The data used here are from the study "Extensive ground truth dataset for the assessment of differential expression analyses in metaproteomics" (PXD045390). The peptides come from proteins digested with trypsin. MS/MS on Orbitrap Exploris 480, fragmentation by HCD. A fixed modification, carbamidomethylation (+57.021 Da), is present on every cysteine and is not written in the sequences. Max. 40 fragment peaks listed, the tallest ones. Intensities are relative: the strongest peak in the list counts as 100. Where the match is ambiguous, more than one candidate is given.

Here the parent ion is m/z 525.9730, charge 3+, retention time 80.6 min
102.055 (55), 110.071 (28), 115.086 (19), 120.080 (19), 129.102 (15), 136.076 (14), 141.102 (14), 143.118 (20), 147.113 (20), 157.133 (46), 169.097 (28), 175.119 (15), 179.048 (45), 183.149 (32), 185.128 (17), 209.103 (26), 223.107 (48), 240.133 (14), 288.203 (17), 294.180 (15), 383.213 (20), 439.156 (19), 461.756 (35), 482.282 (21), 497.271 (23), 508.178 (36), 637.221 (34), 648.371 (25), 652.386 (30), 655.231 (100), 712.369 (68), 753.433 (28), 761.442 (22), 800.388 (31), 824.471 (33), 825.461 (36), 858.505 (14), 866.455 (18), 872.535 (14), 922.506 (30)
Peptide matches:
- AAPAVSAAIATGLVAHR | confident, 99%
Modifications: none
Molecular formula: C69H118N22O20
Theoretical neutral mass: 1574.8893 Da
Explained intensity: 20%
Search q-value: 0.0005
Neutral mass: 1574.897 Da
Residues the ladder does not order: A1-P3, A4-S6, A7-I9, G12-L13, A15-H16
Fragment annotation: H immonium (110.071), a2+ (115.086), y1+ (175.119), b3+ (240.133), y3+ (383.213), y4+ (482.282), b6+ (497.271), y6+ (652.386), y7+ (753.433), y8+ (824.471)